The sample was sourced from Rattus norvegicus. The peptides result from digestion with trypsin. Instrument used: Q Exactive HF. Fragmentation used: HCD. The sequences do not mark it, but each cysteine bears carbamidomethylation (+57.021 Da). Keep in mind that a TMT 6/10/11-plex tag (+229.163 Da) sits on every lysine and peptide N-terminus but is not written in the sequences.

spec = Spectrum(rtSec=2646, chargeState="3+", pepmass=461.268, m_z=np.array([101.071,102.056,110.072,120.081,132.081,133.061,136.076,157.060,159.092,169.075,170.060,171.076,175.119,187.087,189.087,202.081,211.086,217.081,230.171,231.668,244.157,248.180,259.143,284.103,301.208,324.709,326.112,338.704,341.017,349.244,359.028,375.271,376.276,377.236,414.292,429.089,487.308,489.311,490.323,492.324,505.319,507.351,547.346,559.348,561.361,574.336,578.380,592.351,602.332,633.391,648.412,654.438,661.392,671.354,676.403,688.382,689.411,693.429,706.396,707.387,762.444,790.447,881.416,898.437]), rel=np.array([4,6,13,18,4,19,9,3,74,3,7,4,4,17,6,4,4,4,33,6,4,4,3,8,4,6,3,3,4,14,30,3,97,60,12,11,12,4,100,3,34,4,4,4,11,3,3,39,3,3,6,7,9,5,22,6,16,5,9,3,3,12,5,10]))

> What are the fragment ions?
376.276 y1; 505.319 y2; 592.351 y3; 706.396 y4; 377.236 b1; 490.323 b2; 676.403 b3; 790.447 b4; 487.308 y2-H2O; 244.157 y2-H2O 2+; 574.336 y3-H2O; 688.382 y4-H2O; 349.244 a1; 648.412 a3; 189.087 int(SE-CO); 202.081 int(NS); 217.081 int(SE); 102.056 immonium E; 120.081 immonium F; 159.092 immonium W; 230.171 cleaved tag

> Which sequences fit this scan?
FIWNSEK
Certainty: 0.99

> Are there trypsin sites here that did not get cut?
It has none.